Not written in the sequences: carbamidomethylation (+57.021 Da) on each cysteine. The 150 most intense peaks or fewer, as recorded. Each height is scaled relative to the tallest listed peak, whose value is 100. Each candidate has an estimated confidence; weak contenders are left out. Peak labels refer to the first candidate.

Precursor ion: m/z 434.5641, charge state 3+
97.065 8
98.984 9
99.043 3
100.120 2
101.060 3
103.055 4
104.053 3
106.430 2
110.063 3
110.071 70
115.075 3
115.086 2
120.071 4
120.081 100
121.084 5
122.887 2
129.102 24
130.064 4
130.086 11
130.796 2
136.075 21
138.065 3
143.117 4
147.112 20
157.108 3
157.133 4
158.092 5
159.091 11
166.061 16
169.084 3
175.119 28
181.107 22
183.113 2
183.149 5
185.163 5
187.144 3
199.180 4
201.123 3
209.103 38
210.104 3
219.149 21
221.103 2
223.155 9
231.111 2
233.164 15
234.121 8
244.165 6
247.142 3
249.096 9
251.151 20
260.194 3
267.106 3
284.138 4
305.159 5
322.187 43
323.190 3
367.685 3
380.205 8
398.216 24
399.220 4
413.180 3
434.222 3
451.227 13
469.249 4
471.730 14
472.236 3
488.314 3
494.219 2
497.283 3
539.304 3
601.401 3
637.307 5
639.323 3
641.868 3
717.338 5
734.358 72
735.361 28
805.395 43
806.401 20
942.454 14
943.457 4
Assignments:
ion	m/z
y1	175.119
y2	322.187
y3	451.227
y4	637.307
y5	734.358
y5 2+	367.685
y6	805.395
y7	942.454
y7 2+	471.730
b2	247.142
b4	497.283
y1-H2O	157.108
y1-NH3	158.092
y2-NH3	305.159
y5-NH3	717.338
a2	219.149
int HA-CO	181.107
int HA	209.103
int IH-CO	223.155
int IH	251.151
int PW	284.138
int FIH	398.216
int PWE	413.180
immonium H	110.071
immonium F	120.081
immonium W	159.091
immonium F 13C	121.084
int HA 13C	210.104
y2 13C	323.190
int FIH 13C	399.220
y7 2+ 13C	472.236
y5 13C	735.361
y6 13C	806.401
y7 13C	943.457
Assignment: VFIHAPWEFR (very strong)
Mods: none
Calculated monoisotopic mass: 1300.6717 Da
Intensity explained: 71%
Backbone bonds with an ion: 8 of 9
Precursor neutral mass: 1300.670 Da
Order not shown by the fragments: V1-F2

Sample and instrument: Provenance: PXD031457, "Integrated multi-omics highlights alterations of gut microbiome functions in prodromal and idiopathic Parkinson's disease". Recorded for this sample: organism: human gut metagenome; material: feces. Digestion enzyme: trypsin. The mass spectrometer was Q Exactive HF.